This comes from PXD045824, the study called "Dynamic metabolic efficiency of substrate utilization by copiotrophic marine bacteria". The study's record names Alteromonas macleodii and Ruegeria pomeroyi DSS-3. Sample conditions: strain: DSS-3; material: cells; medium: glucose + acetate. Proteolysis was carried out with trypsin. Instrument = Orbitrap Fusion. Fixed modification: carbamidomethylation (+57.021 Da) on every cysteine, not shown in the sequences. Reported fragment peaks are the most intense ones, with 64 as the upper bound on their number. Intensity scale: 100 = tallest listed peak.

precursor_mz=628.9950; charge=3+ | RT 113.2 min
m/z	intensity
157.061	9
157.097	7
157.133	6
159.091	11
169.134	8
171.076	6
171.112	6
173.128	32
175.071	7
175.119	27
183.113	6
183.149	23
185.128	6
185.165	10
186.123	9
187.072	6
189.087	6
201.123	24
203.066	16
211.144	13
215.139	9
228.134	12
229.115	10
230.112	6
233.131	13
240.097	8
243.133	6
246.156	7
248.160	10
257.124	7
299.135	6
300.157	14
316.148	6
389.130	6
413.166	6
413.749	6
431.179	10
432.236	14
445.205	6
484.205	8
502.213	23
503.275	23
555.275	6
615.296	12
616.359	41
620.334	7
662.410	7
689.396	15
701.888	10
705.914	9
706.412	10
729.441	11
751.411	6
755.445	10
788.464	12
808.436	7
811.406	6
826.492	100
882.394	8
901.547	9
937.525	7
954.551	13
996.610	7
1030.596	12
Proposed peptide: SDLDAISTQQPILAWAR (0.90)
Mods: none; Molecular formula: C83H133N23O27; Cleavages seen: 13 of 16; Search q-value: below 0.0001; Species: Ruegeria pomeroyi; Neutral mass: 1883.963 Da; Order not fixed by the main ion series: S1-D2, S7-Q9
Peaks accounted for: y7 at 826.492 | y5 at 616.359 | int. IS-CO at 173.128 | y1 at 175.119 | int. IS at 201.123 | b5 at 502.213 | y4 at 503.275 | int. PI-CO at 183.149 | b2 at 203.066 | int. LDA at 300.157 | y3 at 432.236 | y8 at 954.551 | int. PI at 211.144 | b6 at 615.296 | imm. W at 159.091 | y6 at 729.441 | b4 at 431.179 | b5-H2O at 484.205 | int. QQ at 257.124 | a2 at 175.071 | y8-NH3 at 937.525 | y2 at 246.156 | b3 at 316.148 | int. AI at 185.128 | int. IS-H2O at 183.113 | int. ST at 189.087 | int. DA at 187.072 | int. ST-H2O at 171.076 | int. STQQ at 445.205 | int. AI-CO at 157.133 | b4-H2O at 413.166 | int. TQ at 230.112 | y7^2 at 413.749